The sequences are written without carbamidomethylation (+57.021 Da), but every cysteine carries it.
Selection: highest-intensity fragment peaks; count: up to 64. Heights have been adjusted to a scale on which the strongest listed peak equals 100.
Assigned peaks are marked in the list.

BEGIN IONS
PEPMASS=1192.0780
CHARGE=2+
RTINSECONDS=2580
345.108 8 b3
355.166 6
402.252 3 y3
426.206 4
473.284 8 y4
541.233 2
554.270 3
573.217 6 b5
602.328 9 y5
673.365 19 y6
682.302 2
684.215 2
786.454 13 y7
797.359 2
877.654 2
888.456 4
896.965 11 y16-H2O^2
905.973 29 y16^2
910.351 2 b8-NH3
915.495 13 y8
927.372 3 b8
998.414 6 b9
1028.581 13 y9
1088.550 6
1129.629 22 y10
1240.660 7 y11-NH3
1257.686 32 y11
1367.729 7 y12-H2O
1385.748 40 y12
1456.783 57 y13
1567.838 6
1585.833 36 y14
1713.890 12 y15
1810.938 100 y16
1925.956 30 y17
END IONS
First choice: NS[Formyl]DIDPQEAQQTLEIAEANLR (toss-up, 60%) or [Formyl]-NSDIDPQEAQQTLEIAEANLR (long shot, 25%) or none of these (long shot, 15%)
Localization is not certain.
From protein: ATP synthase epsilon chain, chloroplastic (atpE, P09468)
Observed mass: 2382.141 Da

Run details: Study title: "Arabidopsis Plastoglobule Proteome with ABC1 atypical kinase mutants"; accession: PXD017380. Derived from Arabidopsis thaliana. Thylakoids pelleted from leaf homogenate; plastoglobules released by sonication and floated on sucrose, lyophilized; SDS-PAGE, lanes cut into 7 or 9 slices, in-gel trypsin digestion; label-free nano-LC-MS/MS on Q Exactive. Sample conditions: strain: Col-0; time: 2.5 weeks growth; medium: soil, 16 hour photoperiod. Enzyme: trypsin. Instrument of acquisition: Q Exactive.